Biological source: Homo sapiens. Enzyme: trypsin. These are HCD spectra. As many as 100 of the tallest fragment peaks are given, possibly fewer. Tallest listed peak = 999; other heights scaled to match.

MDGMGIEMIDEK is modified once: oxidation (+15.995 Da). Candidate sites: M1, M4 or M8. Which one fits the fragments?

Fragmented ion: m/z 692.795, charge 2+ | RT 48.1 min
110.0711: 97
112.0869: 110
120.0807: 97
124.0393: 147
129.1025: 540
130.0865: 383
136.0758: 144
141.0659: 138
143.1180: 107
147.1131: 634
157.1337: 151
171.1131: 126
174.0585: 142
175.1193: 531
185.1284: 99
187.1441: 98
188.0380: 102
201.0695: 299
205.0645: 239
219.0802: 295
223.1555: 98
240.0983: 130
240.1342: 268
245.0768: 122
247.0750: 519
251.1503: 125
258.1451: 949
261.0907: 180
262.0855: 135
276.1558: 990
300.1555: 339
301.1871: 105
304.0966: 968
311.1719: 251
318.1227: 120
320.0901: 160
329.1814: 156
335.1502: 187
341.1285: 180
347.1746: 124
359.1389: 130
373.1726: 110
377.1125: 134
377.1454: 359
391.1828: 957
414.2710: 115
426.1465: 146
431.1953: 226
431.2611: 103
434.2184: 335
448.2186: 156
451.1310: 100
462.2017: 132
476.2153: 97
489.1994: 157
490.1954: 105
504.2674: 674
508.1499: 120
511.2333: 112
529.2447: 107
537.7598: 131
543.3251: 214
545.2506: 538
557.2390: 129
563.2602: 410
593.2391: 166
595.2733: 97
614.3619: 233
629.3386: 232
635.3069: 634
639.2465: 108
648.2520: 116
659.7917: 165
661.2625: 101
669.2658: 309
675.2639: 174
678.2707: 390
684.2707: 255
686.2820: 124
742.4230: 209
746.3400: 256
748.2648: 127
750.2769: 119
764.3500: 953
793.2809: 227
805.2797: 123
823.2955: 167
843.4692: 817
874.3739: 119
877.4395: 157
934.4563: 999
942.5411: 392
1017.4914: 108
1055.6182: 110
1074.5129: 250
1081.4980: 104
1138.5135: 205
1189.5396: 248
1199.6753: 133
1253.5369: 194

Modified at M4: MDGM[+15.9949]GIEMIDEK. Looking at b2 at 247.0750, b3 at 304.0966 and y10 at 1138.5135, the match is with M4, not with M1. Placement on M4 fits y5 at 635.3069, y6 at 764.3500 and y8 at 934.4563; placement on M8 does not.

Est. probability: 0.99
Labelled peaks:
- y8, 934.4563
- y2, 276.1558
- b3, 304.0966
- y3, 391.1828
- y6, 764.3500
- y2-18, 258.1451
- y4, 504.2674
- y5, 635.3069
- y1, 147.1131
- y1-18, 129.1025
- b2, 247.0750
- y1-17, 130.0865
- int(GIE), 300.1555
- a2, 219.0802
- y6-18, 746.3400
- y10-64, 1074.5129
- y11-64, 1189.5396
- int(GM[+15.9949]), 205.0645
- int(GIEM), 431.1953
- y10, 1138.5135
- y11, 1253.5369
- int(EM), 261.0907
- int(DGM[+15.9949]), 320.0901
- int(EMID), 489.1994
- y7, 877.4395
- int(GM[+15.9949]G), 262.0855
- int(DGM[+15.9949]G), 377.1125
- b6-64, 557.2390
- int(GI), 171.1131
- b7-64, 686.2820
- int(DE), 245.0768
- b5, 508.1499
- b7, 750.2769
- y3-18, 373.1726
- y9-64, 1017.4914
- int(GI-28), 143.1180
- y9, 1081.4980
- b4, 451.1310